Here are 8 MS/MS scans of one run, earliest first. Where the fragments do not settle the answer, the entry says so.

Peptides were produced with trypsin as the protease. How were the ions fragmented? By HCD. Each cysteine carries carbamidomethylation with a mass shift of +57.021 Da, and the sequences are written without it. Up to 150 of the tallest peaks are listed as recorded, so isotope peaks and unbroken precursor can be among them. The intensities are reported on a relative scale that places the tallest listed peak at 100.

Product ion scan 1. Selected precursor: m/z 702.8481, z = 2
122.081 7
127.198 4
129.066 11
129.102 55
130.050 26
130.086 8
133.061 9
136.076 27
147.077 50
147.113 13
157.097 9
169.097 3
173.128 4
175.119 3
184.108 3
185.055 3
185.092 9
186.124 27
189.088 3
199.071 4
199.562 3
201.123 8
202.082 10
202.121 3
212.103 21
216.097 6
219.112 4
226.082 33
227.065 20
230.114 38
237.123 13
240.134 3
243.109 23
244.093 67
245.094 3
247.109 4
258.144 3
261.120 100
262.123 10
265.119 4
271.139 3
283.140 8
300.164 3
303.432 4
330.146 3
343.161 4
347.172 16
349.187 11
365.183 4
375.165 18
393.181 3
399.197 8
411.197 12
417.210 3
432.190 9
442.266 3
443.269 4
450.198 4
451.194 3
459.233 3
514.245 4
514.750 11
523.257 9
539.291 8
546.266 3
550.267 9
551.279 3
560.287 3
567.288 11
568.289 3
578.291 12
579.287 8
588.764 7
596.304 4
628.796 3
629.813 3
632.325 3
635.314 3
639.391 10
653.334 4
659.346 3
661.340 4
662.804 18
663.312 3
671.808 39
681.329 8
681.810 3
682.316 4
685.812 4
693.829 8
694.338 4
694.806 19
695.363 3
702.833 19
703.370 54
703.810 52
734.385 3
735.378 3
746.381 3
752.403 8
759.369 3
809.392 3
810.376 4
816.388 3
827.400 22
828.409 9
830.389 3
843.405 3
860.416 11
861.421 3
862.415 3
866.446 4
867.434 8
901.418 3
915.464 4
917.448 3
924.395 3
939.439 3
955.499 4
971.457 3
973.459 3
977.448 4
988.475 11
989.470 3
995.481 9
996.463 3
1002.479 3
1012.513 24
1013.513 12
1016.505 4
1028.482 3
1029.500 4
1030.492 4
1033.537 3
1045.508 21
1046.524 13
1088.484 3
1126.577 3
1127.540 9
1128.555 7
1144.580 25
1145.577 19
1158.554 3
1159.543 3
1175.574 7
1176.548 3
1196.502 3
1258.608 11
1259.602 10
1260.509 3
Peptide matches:
1. GATYGKPANQGVNQ | 0.99
Monoisotopic mass: 1403.6793 Da; Protein: Ribosomal protein L15 (Rpl15, A0A2B4RCT8); Position in protein: 78-91; Observed mass: 1403.682 Da; Specificity: one end was not made by the enzyme; Order not fixed by the main ion series: G1-A2, P7-A8
Assignments: 129.066 b2 | 129.102 internal GV-CO | 130.050 y1-NH3 | 136.076 immonium Y | 147.077 y1 | 157.097 internal GV | 169.097 internal PA | 186.124 internal GK | 202.121 a3 | 212.103 b3-H2O | 230.114 b3 | 237.123 internal TY-CO | 243.109 y2-H2O | 244.093 y2-NH3 | 245.094 y2-NH3 isotope | 247.109 internal TY-H2O | 261.120 y2 | 262.123 y2 isotope | 265.119 internal TY | 271.139 internal GVN | 283.140 internal PAN | 343.161 y3-NH3 | 349.187 internal YGK | 365.183 b8-NH3^2+ | 375.165 b4-H2O | 393.181 b4 | 399.197 y4-H2O | 411.197 internal PANQ | 417.210 y4 | 432.190 b5-H2O | 450.198 b5 | 514.245 b11-H2O^2+ | 514.750 b11-NH3^2+ | 523.257 b11^2+ | 560.287 b6-H2O | 567.288 internal PANQGV | 568.289 internal PANQGV isotope | 578.291 b6 | 629.813 b13^2+ | 693.829 p-H2O^2+ | 746.381 b8 | 810.376 y8-NH3 | 827.400 y8 | 828.409 y8 isotope | 843.405 b9-NH3 | 860.416 b9 | 861.421 b9 isotope | 955.499 y9 | 971.457 b10-NH3 | 988.475 b10 | 989.470 b10 isotope | 995.481 y10-NH3 | 1012.513 y10 | 1013.513 y10 isotope | 1028.482 b11-NH3 | 1045.508 b11 | 1126.577 b12-H2O | 1127.540 b12-NH3 | 1144.580 b12 | 1145.577 b12 isotope | 1158.554 y11-NH3 | 1175.574 y11 | 1258.608 b13 | 1259.602 b13 isotope

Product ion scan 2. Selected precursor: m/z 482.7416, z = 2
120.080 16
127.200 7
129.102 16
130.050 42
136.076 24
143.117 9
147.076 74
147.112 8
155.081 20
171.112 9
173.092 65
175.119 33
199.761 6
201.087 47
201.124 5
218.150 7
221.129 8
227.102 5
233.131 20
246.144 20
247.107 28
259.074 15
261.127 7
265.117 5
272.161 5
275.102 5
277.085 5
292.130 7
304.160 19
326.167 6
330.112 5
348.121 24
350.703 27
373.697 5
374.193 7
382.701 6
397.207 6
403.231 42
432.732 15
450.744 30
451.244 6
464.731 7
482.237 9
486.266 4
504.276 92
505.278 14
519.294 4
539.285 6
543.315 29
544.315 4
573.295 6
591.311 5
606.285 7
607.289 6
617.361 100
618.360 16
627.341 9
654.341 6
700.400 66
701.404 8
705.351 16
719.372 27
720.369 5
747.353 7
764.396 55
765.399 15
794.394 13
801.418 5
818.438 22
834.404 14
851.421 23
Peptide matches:
1. AEM(+15.99)LTVER | 0.99
Monoisotopic mass: 963.4695 Da; Protein: 60S ribosomal protein L4-B (rpl4b, A0A2B4SSK7); Position in protein: 495-502; Observed mass: 963.469 Da; Order not fixed by the main ion series: A1-E2
Assignments: 173.092 a2 | 175.119 y1 | 201.087 b2 | 201.124 internal TV | 233.131 internal M(+15.99)L-CO | 259.074 internal EM(+15.99)-H2O | 261.127 internal M(+15.99)L | 277.085 internal EM(+15.99) | 304.160 y2 | 330.112 b3-H2O | 348.121 b3 | 350.703 y6-CH4SO^2+ | 373.697 y6-H2O^2+ | 374.193 y6-NH3^2+ | 382.701 y6^2+ | 397.207 b4-CH4SO | 403.231 y3 | 450.744 p-CH4SO^2+ | 451.244 p-CH4SO^2+ isotope | 486.266 y4-H2O | 504.276 y4 | 505.278 y4 isotope | 617.361 y5 | 618.360 y5 isotope | 700.400 y6-CH4SO | 701.404 y6-CH4SO isotope | 764.396 y6 | 765.399 y6 isotope

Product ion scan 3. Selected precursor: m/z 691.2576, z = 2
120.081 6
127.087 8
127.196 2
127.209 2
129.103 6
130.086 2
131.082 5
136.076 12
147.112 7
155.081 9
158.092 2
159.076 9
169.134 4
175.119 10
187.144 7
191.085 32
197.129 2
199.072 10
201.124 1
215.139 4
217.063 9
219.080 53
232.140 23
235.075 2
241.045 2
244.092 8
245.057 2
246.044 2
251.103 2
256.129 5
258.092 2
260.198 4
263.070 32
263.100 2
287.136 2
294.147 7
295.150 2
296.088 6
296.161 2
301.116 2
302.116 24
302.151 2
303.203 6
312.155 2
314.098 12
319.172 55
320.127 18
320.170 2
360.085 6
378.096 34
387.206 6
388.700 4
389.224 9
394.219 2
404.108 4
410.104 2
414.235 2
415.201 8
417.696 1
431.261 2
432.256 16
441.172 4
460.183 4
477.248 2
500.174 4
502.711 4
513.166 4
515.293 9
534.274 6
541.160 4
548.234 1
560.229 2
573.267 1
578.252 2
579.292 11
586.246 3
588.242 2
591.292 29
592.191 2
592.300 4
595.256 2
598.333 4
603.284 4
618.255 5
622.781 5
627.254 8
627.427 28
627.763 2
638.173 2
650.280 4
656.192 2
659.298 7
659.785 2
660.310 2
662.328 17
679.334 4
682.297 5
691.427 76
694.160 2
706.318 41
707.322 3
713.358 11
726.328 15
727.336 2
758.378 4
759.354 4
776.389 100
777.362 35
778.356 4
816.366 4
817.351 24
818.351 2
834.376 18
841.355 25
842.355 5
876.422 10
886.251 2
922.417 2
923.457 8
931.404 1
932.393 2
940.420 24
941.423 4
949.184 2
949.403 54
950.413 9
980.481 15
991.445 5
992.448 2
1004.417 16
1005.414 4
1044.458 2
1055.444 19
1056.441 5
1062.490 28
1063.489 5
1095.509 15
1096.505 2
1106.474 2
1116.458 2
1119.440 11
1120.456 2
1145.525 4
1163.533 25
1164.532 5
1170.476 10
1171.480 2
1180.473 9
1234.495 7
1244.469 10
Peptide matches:
1. M(+15.99)DDYDMM(+31.99)ISGR | 0.45
2. M(+15.99)DDYDM(+31.99)MISGR | 0.40
Observed mass: 1380.501 Da
Assignments for the leading candidate: 136.076 immonium Y | 158.092 y1-NH3 | 175.119 y1 | 199.072 b2-CH4SO | 232.140 y2 | 235.075 a2 | 245.057 b2-H2O | 263.070 b2 | 314.098 b3-CH4SO | 319.172 y3 | 360.085 b3-H2O | 378.096 b3 | 410.104 internal DMM(+31.99) | 432.256 y4 | 502.711 y8^2+ | 513.166 a4 | 541.160 b4 | 560.229 y9^2+ | 592.191 b5-CH4SO | 638.173 b5-H2O | 656.192 b5 | 726.328 y6 | 727.336 y6 isotope | 841.355 y7 | 842.355 y7 isotope | 1004.417 y8 | 1005.414 y8 isotope | 1119.440 y9

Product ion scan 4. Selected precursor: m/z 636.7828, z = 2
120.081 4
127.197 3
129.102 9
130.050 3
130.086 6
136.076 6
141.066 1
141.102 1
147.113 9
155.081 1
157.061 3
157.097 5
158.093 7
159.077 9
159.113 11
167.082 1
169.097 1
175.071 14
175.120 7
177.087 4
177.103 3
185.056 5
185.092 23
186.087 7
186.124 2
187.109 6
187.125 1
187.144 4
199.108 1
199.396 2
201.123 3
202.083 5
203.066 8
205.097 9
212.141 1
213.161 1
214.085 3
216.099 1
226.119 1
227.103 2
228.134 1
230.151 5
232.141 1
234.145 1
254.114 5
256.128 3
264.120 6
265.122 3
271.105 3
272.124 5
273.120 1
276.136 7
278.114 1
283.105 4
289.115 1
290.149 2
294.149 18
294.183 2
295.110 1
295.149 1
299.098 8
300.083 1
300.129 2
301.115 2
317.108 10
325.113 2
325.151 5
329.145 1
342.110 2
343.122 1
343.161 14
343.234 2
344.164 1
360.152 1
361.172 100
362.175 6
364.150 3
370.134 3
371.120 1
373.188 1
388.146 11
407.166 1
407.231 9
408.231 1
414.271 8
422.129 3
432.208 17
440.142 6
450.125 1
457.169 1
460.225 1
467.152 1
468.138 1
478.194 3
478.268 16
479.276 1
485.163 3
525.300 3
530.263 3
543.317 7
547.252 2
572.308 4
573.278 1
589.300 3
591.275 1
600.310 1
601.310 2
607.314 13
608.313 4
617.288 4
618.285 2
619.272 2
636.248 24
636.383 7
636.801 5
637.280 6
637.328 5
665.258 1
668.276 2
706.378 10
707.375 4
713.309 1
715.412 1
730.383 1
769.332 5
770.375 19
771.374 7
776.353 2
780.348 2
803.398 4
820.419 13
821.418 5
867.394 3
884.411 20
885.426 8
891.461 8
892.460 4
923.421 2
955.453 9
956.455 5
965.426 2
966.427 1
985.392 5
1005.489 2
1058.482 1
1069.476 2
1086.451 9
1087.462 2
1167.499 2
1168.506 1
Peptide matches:
1. DSNANYEALM(+15.99)K as its M+1 isotope | 0.99
Monoisotopic mass: 1270.5500 Da; Observed mass: 1271.551 Da (M+1 peak); Order not fixed by the main ion series: D1-S2
Assignments: 129.102 y1-H2O | 130.086 y1-NH3 | 136.076 immonium Y | 147.113 y1 | 175.071 a2 | 185.056 b2-H2O | 203.066 b2 | 230.151 y2-CH4SO | 273.120 internal SNA | 276.136 y2-H2O | 289.115 a3 | 294.149 y2 | 299.098 b3-H2O | 300.083 b3-NH3 | 300.129 internal NAN | 317.108 b3 | 343.234 y3-CH4SO | 360.152 a4 | 364.150 internal YEA | 370.134 b4-H2O | 371.120 b4-NH3 | 388.146 b4 | 407.231 y3 | 408.231 y3 isotope | 414.271 y4-CH4SO | 478.194 internal ANYE | 478.268 y4 | 479.276 y4 isotope | 485.163 b5-NH3 | 589.300 y5-H2O | 607.314 y5 | 608.313 y5 isotope | 665.258 b6 | 706.378 y6-CH4SO | 707.375 y6-CH4SO isotope | 770.375 y6 | 771.374 y6 isotope | 820.419 y7-CH4SO | 821.418 y7-CH4SO isotope | 867.394 y7-NH3 | 884.411 y7 | 891.461 y8-CH4SO | 892.460 y8-CH4SO isotope | 955.453 y8 | 956.455 y8 isotope

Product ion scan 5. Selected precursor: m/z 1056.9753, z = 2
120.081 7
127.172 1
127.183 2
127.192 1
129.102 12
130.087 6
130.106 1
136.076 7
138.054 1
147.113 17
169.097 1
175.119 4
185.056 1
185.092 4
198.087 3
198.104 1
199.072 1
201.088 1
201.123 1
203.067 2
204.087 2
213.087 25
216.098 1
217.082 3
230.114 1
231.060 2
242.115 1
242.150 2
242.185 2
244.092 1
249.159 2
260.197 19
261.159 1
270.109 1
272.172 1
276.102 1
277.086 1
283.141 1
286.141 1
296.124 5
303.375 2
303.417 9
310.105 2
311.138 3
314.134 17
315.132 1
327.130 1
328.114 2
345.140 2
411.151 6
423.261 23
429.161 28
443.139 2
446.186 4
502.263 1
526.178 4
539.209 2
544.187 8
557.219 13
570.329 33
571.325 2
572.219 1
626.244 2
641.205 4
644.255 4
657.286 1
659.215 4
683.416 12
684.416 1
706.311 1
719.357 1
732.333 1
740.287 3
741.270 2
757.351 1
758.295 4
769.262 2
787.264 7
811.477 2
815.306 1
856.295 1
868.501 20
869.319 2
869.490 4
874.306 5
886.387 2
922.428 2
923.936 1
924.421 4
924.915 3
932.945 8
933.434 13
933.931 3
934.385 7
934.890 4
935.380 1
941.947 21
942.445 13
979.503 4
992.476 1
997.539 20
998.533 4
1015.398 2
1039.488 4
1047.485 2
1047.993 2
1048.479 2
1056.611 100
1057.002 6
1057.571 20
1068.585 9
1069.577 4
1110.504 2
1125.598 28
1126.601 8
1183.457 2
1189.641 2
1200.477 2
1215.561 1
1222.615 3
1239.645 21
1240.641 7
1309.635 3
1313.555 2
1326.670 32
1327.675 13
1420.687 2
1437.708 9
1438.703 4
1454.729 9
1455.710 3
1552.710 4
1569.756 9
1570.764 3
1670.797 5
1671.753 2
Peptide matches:
1. DDPDTDQSNGAEGQIFYLK | 0.99
Monoisotopic mass: 2111.9284 Da; Observed mass: 2111.936 Da; Specificity: one end was not made by the enzyme; Order not fixed by the main ion series: none
Assignments: 120.081 immonium F | 129.102 y1-H2O | 130.087 y1-NH3 | 130.106 y1-H2O isotope | 136.076 immonium Y | 147.113 y1 | 185.092 internal DP-CO | 198.087 internal QS-H2O | 199.072 internal DT-H2O | 201.088 internal AE | 203.067 a2 | 213.087 internal DP | 216.098 internal QS | 217.082 internal DT | 231.060 b2 | 242.150 internal QI | 242.185 y2-H2O | 244.092 internal DQ | 260.197 y2 | 261.159 internal IF | 296.124 internal PDT-H2O | 310.105 b3-H2O | 311.138 internal FY | 314.134 internal PDT | 315.132 internal EGQ | 327.130 internal TDQ-H2O | 328.114 b3 | 345.140 internal TDQ | 423.261 y3 | 429.161 internal DPDT | 443.139 b4 | 526.178 b5-H2O | 544.187 b5 | 557.219 internal PDTDQ | 570.329 y4 | 641.205 b6-H2O | 644.255 internal PDTDQS | 659.215 b6 | 683.416 y5 | 684.416 y5 isotope | 719.357 y13-NH3^2+ | 769.262 b7-H2O | 787.264 b7 | 811.477 y6 | 856.295 b8-H2O | 868.501 y7 | 874.306 b8 | 932.945 y17-H2O^2+ | 933.434 y17-NH3^2+ | 933.931 y17-NH3^2+ isotope | 941.947 y17^2+ | 942.445 y17^2+ isotope | 997.539 y8 | 998.533 y8 isotope | 1068.585 y9 | 1125.598 y10 | 1126.601 y10 isotope | 1222.615 y11-NH3 | 1239.645 y11 | 1240.641 y11 isotope | 1309.635 y12-NH3 | 1326.670 y12 | 1327.675 y12 isotope | 1437.708 y13-NH3 | 1438.703 y13-NH3 isotope | 1454.729 y13 | 1552.710 y14-NH3 | 1569.756 y14 | 1570.764 y14 isotope | 1670.797 y15

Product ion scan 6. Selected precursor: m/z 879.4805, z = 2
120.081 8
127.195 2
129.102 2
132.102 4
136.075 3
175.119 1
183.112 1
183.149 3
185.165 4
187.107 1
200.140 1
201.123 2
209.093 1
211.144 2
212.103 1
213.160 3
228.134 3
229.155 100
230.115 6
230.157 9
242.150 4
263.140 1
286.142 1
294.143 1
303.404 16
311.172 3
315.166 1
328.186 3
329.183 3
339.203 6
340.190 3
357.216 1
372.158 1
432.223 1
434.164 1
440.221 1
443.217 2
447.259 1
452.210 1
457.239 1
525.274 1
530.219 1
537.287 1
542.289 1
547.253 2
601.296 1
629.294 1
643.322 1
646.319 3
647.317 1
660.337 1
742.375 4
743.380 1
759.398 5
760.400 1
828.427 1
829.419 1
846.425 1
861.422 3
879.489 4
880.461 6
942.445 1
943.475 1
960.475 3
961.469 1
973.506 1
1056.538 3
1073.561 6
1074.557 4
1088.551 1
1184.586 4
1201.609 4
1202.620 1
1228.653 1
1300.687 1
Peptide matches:
1. VLDFGNISNLQVTQPL | 0.99
Monoisotopic mass: 1756.9359 Da; Observed mass: 1756.946 Da; Specificity: one end was not made by the enzyme; Order not fixed by the main ion series: V1-L2, F4-N6
Assignments: 120.081 immonium F | 132.102 y1 | 183.112 internal IS-H2O | 185.165 a2 | 200.140 internal NI-CO | 201.123 internal IS | 211.144 y2-H2O | 212.103 internal TQ-H2O | 213.160 b2 | 228.134 internal NI | 229.155 y2 | 230.115 internal TQ | 230.157 y2 isotope | 242.150 internal LQ | 311.172 internal QVT-H2O | 315.166 internal NIS | 328.186 b3 | 329.183 internal QVT | 339.203 y3-H2O | 340.190 y3-NH3 | 357.216 y3 | 432.223 internal FGNI | 434.164 internal DFGN | 457.239 b4-H2O | 629.294 b6-NH3 | 646.319 b6 | 647.317 b6 isotope | 742.375 b7-NH3 | 743.380 b7-NH3 isotope | 759.398 b7 | 760.400 b7 isotope | 828.427 b8-H2O | 829.419 b8-NH3 | 846.425 b8 | 960.475 b9 | 1056.538 b10-NH3 | 1073.561 b10 | 1074.557 b10 isotope | 1184.586 b11-NH3 | 1201.609 b11 | 1202.620 b11 isotope | 1300.687 b12

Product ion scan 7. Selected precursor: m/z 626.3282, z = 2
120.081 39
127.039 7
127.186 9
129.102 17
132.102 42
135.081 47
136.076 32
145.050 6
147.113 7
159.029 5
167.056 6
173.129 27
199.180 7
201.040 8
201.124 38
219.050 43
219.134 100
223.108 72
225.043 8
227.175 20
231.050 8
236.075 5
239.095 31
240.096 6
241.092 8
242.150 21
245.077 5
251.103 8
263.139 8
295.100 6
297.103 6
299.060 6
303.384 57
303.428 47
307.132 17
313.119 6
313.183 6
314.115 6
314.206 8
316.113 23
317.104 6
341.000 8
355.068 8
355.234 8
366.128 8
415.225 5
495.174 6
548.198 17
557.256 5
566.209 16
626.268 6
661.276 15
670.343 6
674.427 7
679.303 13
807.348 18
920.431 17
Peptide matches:
1. SYDEALQILSL | 0.99
Monoisotopic mass: 1250.6394 Da; Observed mass: 1250.642 Da; Specificity: one end was not made by the enzyme; Order not fixed by the main ion series: S1-Y2
Assignments: 132.102 y1 | 136.076 immonium Y | 199.180 internal IL-CO | 201.124 y2-H2O | 219.134 y2 | 223.108 a2 | 227.175 internal IL | 242.150 internal LQ | 245.077 internal DE | 251.103 b2 | 314.206 y3-H2O | 316.113 internal DEA | 355.234 internal LQI | 366.128 b3 | 495.174 b4 | 548.198 b5-H2O | 566.209 b5 | 661.276 b6-H2O | 679.303 b6 | 807.348 b7 | 920.431 b8

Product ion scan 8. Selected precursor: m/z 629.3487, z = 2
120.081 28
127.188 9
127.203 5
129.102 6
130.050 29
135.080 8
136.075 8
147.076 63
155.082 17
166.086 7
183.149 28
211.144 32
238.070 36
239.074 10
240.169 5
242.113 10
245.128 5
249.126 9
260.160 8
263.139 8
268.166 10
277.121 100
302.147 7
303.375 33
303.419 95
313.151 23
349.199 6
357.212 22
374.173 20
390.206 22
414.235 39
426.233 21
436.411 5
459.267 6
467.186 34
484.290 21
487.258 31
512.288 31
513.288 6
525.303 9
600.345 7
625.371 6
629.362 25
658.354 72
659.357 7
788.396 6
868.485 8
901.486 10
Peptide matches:
1. IM(+31.99)IPLPFGPLQ | 0.90
Monoisotopic mass: 1256.6839 Da; Protein: Protein NipSnap-like 2 (GBAS, A0A2B4RQD1); Position in protein: 272-282; Observed mass: 1256.683 Da; Order not fixed by the main ion series: I1-M2, P6-F7
Assignments: 120.081 immonium F | 130.050 y1-NH3 | 147.076 y1 | 155.082 internal GP | 183.149 internal IP-CO | 211.144 internal IP | 245.128 internal PF | 249.126 a2 | 260.160 y2 | 268.166 internal GPL | 277.121 b2 | 302.147 internal PFG | 357.212 y3 | 374.173 internal M(+31.99)IP | 390.206 b3 | 414.235 y4 | 459.267 a4 | 487.258 b4 | 512.288 internal PLPFG | 513.288 internal PLPFG isotope | 600.345 b5 | 658.354 y6 | 659.357 y6 isotope | 868.485 y8 | 901.486 b8